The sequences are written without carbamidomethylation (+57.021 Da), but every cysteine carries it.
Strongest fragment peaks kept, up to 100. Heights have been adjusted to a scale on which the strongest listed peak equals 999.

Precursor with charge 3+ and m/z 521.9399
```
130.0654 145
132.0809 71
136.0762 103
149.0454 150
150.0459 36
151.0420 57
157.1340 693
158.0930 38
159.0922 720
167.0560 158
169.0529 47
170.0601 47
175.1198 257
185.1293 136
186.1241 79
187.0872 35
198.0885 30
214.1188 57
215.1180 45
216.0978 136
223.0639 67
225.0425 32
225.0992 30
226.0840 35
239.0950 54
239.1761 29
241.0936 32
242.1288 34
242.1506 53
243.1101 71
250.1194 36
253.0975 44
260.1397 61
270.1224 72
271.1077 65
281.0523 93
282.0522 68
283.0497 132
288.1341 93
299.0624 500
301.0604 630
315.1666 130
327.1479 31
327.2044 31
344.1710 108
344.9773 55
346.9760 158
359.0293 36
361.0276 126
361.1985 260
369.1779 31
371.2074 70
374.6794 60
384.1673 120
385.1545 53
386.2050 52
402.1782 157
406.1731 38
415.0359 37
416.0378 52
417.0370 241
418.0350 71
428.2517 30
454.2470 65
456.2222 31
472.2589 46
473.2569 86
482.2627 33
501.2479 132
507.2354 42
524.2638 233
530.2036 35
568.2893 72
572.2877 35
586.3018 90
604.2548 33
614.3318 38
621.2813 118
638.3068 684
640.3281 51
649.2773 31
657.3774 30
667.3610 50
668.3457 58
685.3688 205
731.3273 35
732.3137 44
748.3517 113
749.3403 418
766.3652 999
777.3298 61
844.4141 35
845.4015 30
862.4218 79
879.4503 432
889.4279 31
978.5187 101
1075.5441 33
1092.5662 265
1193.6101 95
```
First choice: AIWTNVLQNYWR
Posterior probability: 99%
Chemical formula: C74H106N20O18 | Theoretical neutral mass: 1562.7994 Da | Precursor mass error: -1.0 ppm | Bond coverage: 10 of 11 | Observed mass: 1562.798 Da | Residues the ladder does not order: A1-I2
Ions assigned: 766.3652: y(5) | 159.0922: immonium W | 157.1340: a(2) | 638.3068: y(4) | 879.4503: y(6) | 749.3403: y(5)-NH3 | 1092.5662: y(8) | 361.1985: y(2) | 175.1198: y(1) | 524.2638: y(3) | 685.3688: b(6) | 402.1782: internal WTN | 185.1293: b(2) | 216.0978: internal TN | 501.2479: internal WTNV | 315.1666: internal TNV | 384.1673: internal WTN-H2O | 621.2813: y(4)-NH3 | 344.1710: y(2)-NH3 | 136.0762: immonium Y | 978.5187: y(7) | 1193.6101: y(9) | 288.1341: internal WT | 586.3018: b(5) | 186.1241: internal NV-CO | 862.4218: y(6)-NH3 | 568.2893: b(5)-H2O | 270.1224: internal WT-H2O | 243.1101: internal QN | 371.2074: b(3) | 454.2470: b(4)-H2O | 260.1397: internal WT-CO | 668.3457: b(6)-NH3 | 214.1188: internal NV | 242.1506: internal LQ | 667.3610: b(6)-H2O | 472.2589: b(4) | 507.2354: y(3)-NH3 | 406.1731: internal QNY | 158.0930: y(1)-NH3 | 1075.5441: y(8)-NH3 | 327.2044: internal NVL | 428.2517: internal TNVL | 198.0885: internal TN-H2O | 657.3774: a(6)

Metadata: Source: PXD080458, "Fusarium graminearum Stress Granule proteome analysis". Sample species: Fusarium graminearum. Recorded for this sample: extract: stress granule-enriched fraction. Proteolysis: trypsin. What were the spectra measured on? Q Exactive.